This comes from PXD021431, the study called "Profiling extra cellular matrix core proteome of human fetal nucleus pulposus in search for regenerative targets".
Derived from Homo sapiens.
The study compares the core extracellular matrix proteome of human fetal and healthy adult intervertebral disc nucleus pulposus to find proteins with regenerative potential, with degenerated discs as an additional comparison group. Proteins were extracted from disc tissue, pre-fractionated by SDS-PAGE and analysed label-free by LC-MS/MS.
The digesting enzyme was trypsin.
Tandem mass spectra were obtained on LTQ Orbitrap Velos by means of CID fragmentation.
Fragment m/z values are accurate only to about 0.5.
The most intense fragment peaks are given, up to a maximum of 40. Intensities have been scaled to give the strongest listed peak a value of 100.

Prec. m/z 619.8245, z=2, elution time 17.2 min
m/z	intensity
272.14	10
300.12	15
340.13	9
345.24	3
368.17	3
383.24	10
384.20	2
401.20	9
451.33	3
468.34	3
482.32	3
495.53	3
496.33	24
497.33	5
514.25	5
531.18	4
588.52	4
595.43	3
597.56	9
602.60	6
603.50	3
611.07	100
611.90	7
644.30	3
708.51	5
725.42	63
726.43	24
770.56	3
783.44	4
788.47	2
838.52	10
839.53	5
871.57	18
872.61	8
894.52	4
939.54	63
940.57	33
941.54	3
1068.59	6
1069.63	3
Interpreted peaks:
725.42  y6
838.52  y7
939.54  y8
1068.59  y9
300.12  b2
401.20  b3
383.24  b3-H2O
496.33  b4-H2O
272.14  a2
611.07  prec-H2O++
726.43  y6 iso1
839.53  y7 iso1
940.57  y8 iso1
1069.63  y9 iso1
Proposed sequence: (+57.02)-IETIPNGYFK 80%